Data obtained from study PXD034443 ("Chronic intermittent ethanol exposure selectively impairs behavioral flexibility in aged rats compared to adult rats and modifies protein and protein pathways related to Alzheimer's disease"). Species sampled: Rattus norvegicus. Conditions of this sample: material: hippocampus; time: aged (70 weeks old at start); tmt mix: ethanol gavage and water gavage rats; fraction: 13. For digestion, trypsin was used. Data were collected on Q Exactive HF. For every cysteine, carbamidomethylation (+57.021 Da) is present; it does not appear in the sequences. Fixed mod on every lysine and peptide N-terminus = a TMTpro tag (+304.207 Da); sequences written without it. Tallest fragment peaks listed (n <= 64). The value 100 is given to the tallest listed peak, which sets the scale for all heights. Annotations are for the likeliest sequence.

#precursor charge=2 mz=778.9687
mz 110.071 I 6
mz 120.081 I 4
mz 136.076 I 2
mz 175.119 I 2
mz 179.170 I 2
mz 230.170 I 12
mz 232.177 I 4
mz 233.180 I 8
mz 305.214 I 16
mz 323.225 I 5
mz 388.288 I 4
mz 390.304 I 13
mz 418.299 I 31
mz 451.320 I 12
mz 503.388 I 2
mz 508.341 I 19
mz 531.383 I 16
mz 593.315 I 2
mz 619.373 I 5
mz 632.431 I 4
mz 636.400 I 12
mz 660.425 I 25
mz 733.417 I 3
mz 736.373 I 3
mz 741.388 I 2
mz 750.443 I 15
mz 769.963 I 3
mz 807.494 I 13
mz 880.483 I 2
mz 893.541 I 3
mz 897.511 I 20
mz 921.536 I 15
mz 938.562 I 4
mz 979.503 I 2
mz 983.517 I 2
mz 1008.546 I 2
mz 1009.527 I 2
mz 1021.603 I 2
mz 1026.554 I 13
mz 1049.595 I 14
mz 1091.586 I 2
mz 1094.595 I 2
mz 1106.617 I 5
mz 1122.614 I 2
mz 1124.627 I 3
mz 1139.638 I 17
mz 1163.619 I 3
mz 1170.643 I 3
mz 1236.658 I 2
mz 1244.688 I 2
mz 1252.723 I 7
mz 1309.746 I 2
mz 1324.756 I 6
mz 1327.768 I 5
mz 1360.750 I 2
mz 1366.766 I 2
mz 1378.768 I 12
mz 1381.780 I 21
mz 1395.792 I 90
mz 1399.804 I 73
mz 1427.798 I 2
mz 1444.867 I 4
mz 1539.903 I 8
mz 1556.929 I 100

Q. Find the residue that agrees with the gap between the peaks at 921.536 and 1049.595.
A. A gap of 128.059 fits glutamine (Q), residue mass 128.059.

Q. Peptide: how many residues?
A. Number of residues: 8.

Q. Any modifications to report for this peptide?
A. No, there is none to report.

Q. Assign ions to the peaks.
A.
120.08 imm(F)
305.21 cleaved tag
390.30 a1
418.30 b1
451.32 y1
503.39 a2
508.34 y2
531.38 b2
619.37 y3-NH3
632.43 a3
636.40 y3
660.43 b3
733.42 y4-NH3
750.44 y4
769.96 parent-H2O^2+
807.49 b4
880.48 y5-NH3
893.54 a5
897.51 y5
921.54 b5
1008.55 y6-H2O
1009.53 y6-NH3
1021.60 a6
1026.55 y6
1049.60 b6
1106.62 b7
1122.61 y7-NH3
1139.64 y7
1556.93 parent

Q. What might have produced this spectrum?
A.
  LLEFNQGK | very high, 99%

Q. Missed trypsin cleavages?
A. There are none.

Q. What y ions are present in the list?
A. y1, y2, y3, y4, y5, y6 and y7.